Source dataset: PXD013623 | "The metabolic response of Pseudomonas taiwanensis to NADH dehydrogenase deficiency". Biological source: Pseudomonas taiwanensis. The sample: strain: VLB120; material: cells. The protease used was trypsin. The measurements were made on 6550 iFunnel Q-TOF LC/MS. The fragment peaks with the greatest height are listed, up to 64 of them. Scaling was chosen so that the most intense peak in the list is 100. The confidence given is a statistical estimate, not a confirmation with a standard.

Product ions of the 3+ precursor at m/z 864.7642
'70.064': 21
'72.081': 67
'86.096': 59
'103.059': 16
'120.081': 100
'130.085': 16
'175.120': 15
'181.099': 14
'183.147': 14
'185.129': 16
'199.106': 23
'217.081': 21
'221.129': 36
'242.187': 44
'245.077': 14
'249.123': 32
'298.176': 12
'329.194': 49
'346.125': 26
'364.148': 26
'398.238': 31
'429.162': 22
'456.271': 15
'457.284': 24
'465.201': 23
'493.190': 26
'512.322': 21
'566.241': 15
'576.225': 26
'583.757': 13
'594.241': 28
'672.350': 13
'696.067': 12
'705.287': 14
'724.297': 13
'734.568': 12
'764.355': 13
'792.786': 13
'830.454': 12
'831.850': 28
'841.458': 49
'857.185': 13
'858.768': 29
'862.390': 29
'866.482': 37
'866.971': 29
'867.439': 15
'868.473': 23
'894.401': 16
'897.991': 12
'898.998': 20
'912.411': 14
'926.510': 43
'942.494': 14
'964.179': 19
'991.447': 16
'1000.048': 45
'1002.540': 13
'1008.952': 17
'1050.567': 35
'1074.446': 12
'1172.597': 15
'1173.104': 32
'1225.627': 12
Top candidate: FTDETFGLPTVTDILQELDKPGR, 0.90
Formula: C116H182N28O39 | Calculated mass: 2591.3119 Da | Cleavages seen: 11 of 22 | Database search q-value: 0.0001 | Precursor neutral mass: 2591.271 Da
Fragment matches:
'70.064': 21 [imm P]
'72.081': 67 [imm V]
'86.096': 59 [imm L/I]
'103.059': 16 [?]
'120.081': 100 [imm F]
'130.085': 16 [?]
'175.120': 15 [y1]
'181.099': 14 [?]
'183.147': 14 [?]
'185.129': 16 [?]
'199.106': 23 [internal PT]
'217.081': 21 [internal TD]
'221.129': 36 [a2]
'242.187': 44 [?]
'245.077': 14 [internal DE]
'249.123': 32 [b2]
'298.176': 12 [internal PTV]
'329.194': 49 [y3]
'346.125': 26 [internal TDE]
'364.148': 26 [b3]
'398.238': 31 [?]
'429.162': 22 [?]
'456.271': 15 [?]
'457.284': 24 [y4]
'465.201': 23 [?]
'493.190': 26 [b4]
'512.322': 21 [?]
'566.241': 15 [a5]
'576.225': 26 [b5-H2O]
'583.757': 13 [?]
'594.241': 28 [b5]
'672.350': 13 [?]
'696.067': 12 [?]
'705.287': 14 [?]
'724.297': 13 [?]
'734.568': 12 [?]
'764.355': 13 [?]
'792.786': 13 [?]
'830.454': 12 [?]
'831.850': 28 [?]
'841.458': 49 [y15++]
'857.185': 13 [?]
'858.768': 29 [precursor-H2O+++]
'862.390': 29 [?]
'866.482': 37 [?]
'866.971': 29 [?]
'867.439': 15 [?]
'868.473': 23 [?]
'894.401': 16 [?]
'897.991': 12 [y16++]
'898.998': 20 [?]
'912.411': 14 [?]
'926.510': 43 [y17++]
'942.494': 14 [y8]
'964.179': 19 [?]
'991.447': 16 [?]
'1000.048': 45 [y18++]
'1002.540': 13 [?]
'1008.952': 17 [?]
'1050.567': 35 [y19++]
'1074.446': 12 [?]
'1172.597': 15 [y21++]
'1173.104': 32 [y21++ isotope]
'1225.627': 12 [?]